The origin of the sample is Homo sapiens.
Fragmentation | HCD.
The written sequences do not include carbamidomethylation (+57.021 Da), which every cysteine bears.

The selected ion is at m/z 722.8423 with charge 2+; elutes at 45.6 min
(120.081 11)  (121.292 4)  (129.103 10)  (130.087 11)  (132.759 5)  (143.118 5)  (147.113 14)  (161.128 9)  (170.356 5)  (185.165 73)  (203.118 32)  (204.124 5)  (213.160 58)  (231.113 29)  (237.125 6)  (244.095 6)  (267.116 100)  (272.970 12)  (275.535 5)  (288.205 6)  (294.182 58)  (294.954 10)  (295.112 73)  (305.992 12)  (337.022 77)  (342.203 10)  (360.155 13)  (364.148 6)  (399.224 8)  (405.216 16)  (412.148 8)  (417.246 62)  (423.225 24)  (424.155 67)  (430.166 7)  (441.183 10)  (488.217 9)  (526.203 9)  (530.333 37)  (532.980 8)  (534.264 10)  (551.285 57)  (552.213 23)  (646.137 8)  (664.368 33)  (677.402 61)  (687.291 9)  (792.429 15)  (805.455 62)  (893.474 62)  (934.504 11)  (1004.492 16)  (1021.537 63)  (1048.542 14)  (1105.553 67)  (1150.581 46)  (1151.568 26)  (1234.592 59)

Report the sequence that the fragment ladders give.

The neutral mass of the precursor (m/z 722.8423, 2+) is 1443.670 Da.

Starting from water plus a proton (19.018), the y series reads from the C-terminus:
y1 147.113: +128.095 = K
y2 294.182: +147.069 = F
y3 423.225: +129.043 = E
y4 551.285: +128.060 = Q
y5 664.368: +113.083 = L/I
y6 792.429: +128.061 = Q
y7 893.474: +101.045 = T
y8 1021.537: +128.063 = Q
y9 1150.581: +129.044 = E
Step from the last y ion to MH+: 294.10 = a gap, perhaps F + M(+15.99), or M + Y

b series, N-terminal residue first, counted from a proton (1.007):
b2 295.112: +294.105 = a gap, perhaps F + M(+15.99), or M + Y
b3 424.155: +129.043 = E
b4 552.213: +128.058 = Q

Sequence with mass gaps: <gap 294.105>EQTQLQEFK. Any L could be I.

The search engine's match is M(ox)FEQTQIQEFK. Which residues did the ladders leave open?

294.105: M(ox)F, 294.104 by calculation
Whole peptide: calculated 1443.670 Da, measured 1443.670.

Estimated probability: 99%
Assigned peaks:
147.11  y1
294.18  y2
423.23  y3
551.29  y4
664.37  y5
792.43  y6
893.47  y7
1021.54  y8
1150.58  y9
295.11  b2
424.16  b3
552.21  b4
129.10  y1-H2O
130.09  y1-NH3
405.22  y3-H2O
231.11  b2-CH4SO
360.16  b3-CH4SO
488.22  b4-CH4SO
267.12  a2
120.08  imm(F)